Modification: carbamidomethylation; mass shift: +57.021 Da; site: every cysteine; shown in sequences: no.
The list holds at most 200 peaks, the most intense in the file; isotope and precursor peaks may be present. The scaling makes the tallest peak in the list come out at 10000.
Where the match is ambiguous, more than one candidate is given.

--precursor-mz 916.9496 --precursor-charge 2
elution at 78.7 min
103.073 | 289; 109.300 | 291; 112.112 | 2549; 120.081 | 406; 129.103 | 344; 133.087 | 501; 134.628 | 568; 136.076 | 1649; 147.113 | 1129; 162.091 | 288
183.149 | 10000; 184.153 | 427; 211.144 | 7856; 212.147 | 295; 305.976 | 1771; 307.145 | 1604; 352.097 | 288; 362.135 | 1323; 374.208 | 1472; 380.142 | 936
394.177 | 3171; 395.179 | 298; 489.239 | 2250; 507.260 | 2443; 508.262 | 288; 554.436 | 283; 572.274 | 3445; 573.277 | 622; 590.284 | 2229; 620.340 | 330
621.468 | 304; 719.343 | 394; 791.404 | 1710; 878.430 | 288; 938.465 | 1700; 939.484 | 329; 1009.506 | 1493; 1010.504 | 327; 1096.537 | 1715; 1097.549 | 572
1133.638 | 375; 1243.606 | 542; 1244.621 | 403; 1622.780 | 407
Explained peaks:
mz,ion
147.113,y1 +K
307.145,y2 +C
394.177,y3 +S
507.260,y4 +L
620.340,y5 +I
791.404,y7 +GN
938.465,y8 +F
1009.506,y9 +A
1096.537,y10 +S
1243.606,y11 +F
1622.780,y14 +YDT
211.144,b2 +[+26.0157]-AL
374.208,b3 +Y
489.239,b4 +D
590.284,b5 +T
129.103,y1-H2O
572.274,b5-H2O
719.343,b6-H2O
183.149,a2
120.081,immonium F
136.076,immonium Y
184.153,a2 iso1
212.147,b2 iso1
395.179,y3 iso1
508.262,y4 iso1
573.277,b5-H2O iso1
1010.504,y9 iso1
1097.549,y10 iso1
What it could be:
1. [+26.0157]-ALYDTFSAFGNILSCK: 85%
2. something unlisted: 15%
Calculated mass: 1831.8815 Da
Precursor error: +1.7 ppm
Explained intensity: 82%
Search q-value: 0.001
Neutral mass: 1831.885 Da

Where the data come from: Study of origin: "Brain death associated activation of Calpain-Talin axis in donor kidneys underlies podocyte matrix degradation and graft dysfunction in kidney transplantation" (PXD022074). The material is from Homo sapiens. Sample details: run type: fraction series; material: kidney cortex biopsy, pooled; fraction: gel slice 10. The protein sample was treated with trypsin for digestion. Note that the instrument was Q Exactive HF.